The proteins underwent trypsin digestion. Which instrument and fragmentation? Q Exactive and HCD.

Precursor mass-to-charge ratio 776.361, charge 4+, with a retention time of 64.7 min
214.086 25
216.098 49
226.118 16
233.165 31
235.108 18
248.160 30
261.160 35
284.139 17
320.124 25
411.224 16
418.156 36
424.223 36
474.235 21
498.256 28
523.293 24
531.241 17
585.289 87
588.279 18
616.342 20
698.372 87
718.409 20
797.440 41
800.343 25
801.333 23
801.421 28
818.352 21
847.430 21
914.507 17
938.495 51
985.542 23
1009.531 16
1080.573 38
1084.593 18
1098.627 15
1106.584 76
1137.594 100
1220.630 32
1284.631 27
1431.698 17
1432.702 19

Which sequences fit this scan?
1. NTSDIESAFGDGAYATAFM[Oxidation]GPWVISSYTK, probability 99%

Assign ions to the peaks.
y10 1137.594
y5 585.289
y6 698.372
b2 216.098
y7 797.440
y9 1080.573
b4 418.156
y2 248.160
y4 498.256
y11 1284.631
int FGD 320.124
b8-18 800.343
b8-17 801.333
b8 818.352
y12 isotope 1432.702
int AY 235.108
y5-18^2 284.139
b5 531.241
y12 1431.698
y3 411.224
Probable second peptide in the scan: FLYVIPTFQNPAGYTLSLER, 3+, precursor 777.08. Ions: b2 261.160, b3 424.223, b4 523.293, y6 718.409, y8 938.495, y9 1009.531, y10 1106.584, y11 1220.630